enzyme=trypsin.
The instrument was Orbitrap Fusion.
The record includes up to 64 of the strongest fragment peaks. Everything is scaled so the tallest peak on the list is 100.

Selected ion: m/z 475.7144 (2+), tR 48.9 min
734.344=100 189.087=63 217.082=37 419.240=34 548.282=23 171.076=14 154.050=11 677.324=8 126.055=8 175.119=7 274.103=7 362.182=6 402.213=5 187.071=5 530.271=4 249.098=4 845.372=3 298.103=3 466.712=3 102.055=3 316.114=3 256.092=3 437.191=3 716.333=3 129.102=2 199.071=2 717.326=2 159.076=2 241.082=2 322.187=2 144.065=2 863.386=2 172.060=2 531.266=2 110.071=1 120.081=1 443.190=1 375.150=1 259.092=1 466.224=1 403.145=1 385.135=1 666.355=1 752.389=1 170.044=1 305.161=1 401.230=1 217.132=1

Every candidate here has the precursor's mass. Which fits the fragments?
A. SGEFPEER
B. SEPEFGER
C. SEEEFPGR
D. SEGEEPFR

SEGEEPFR (D).

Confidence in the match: 99%
Fragment matches:
102.055	immonium E
120.081	immonium F
159.076	int(EG-CO)
175.119	y1+
187.071	int(EG)
189.087	a2+
199.071	b2-H2O+
217.082	b2+
241.082	int(EE-H2O)
256.092	b3-H2O+
259.092	int(EE)
274.103	b3+
298.103	int(EGE-H2O)
305.161	y2-NH3+
316.114	int(EGE)
322.187	y2+
375.150	a4+
385.135	b4-H2O+
401.230	y3-H2O+
402.213	y3-NH3+
403.145	b4+
419.240	y3+
466.712	precursor-H2O++
530.271	y4-H2O+
548.282	y4+
677.324	y5+
716.333	y6-H2O+
734.344	y6+
845.372	y7-H2O+
863.386	y7+